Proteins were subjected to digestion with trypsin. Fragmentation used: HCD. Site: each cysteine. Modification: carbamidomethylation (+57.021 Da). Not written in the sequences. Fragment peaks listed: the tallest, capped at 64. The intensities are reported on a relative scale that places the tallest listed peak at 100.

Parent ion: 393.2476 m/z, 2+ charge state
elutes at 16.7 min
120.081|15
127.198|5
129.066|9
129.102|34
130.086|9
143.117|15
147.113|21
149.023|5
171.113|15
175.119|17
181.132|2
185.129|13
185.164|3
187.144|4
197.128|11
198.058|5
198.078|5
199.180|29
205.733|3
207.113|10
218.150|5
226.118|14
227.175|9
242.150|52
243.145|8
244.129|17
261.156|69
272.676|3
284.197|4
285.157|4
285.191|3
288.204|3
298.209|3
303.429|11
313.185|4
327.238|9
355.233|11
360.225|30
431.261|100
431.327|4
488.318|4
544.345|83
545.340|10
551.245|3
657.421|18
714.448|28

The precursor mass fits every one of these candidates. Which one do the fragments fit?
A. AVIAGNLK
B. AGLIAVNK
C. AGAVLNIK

B
b and y ions matched to peaks: 6 for A, 10 for B and 4 for C.

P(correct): 99%
Assigned peaks: y1 +K at 147.11, y2 +N at 261.16, y3 +V at 360.23, y4 +A at 431.26, y5 +I at 544.35, y5++ at 272.68, y7 +GL at 714.45, b2 +AG at 129.07, b3 +L at 242.15, b4 +I at 355.23, y1-H2O at 129.10, y1-NH3 at 130.09, y2-H2O at 243.15, y2-NH3 at 244.13, a4 at 327.24, internal GL-CO at 143.12, internal GL at 171.11, internal IA at 185.13, internal LI-CO at 199.18, internal LI at 227.18, internal GLI at 284.20, internal AVN at 285.16